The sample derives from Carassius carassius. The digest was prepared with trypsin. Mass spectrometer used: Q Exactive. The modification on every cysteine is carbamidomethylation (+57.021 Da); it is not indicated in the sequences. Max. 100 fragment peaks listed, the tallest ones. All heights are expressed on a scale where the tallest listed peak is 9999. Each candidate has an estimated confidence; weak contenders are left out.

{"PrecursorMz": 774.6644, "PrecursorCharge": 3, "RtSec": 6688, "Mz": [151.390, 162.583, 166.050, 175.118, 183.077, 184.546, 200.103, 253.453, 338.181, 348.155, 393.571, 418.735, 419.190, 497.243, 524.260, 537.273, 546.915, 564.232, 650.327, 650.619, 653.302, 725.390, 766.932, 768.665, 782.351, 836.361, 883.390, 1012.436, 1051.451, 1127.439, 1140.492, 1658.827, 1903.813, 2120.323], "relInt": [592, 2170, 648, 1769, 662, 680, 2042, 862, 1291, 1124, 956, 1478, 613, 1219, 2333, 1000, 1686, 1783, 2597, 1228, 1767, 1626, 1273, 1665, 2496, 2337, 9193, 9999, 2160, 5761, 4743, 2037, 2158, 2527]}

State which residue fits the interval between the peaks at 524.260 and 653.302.
Gap of 129.042 observed, consistent with residue mass 129.043 for glutamate (E).

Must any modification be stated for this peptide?
No, none to report.

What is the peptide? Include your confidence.
AQFEAMATSNMQETEEWYR [near certain, 99%]

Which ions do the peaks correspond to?
175.118 -> y1; 183.077 -> b2-NH3; 200.103 -> b2; 338.181 -> y2; 348.155 -> int. FEA; 524.260 -> y3; 653.302 -> y4; 768.665 -> parent-H2O+++; 782.351 -> y5; 883.390 -> y6; 1012.436 -> y7; 1051.451 -> b10; 1140.492 -> y8

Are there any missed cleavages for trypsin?
No missed sites.

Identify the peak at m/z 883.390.
The peak at m/z 883.390 belongs to y6, i.e. the last 6 residues (TEEWYR), charge 1+.

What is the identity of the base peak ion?
The ion y7 accounts for m/z 1012.436: the last 7 residues (ETEEWYR), charge 1+.